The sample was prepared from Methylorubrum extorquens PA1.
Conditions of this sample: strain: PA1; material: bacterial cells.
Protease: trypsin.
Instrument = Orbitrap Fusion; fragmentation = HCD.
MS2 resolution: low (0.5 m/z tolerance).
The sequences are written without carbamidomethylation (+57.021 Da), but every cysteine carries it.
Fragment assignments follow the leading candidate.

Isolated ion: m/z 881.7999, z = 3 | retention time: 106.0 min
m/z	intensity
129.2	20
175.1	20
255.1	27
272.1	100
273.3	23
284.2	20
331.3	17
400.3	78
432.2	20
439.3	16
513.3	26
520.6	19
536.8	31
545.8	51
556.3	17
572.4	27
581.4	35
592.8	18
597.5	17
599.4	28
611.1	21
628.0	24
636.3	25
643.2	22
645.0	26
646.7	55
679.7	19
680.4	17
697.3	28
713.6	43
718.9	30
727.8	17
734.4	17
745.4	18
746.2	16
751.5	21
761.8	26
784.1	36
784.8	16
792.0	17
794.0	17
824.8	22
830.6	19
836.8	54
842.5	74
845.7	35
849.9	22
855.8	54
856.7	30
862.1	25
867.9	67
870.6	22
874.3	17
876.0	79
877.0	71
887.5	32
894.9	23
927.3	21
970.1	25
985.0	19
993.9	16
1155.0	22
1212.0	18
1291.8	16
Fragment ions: 129.2 [a1], 175.1 [y1], 272.1 [y2], 400.3 [y3], 513.3 [y4], 599.4 [a5], 645.0 [b11 2+], 713.6 [y6], 842.5 [y7], 876.0 [prec-H2O 3+]
Proposed sequence: RLQTQETMTAQIADTIESILQPR
Confidence: 40%
Could also be: (+43.01)-TLDHGLVMELAEHAEVPVINALTK [5%]; something else [55%]
Observed mass: 2642.378 Da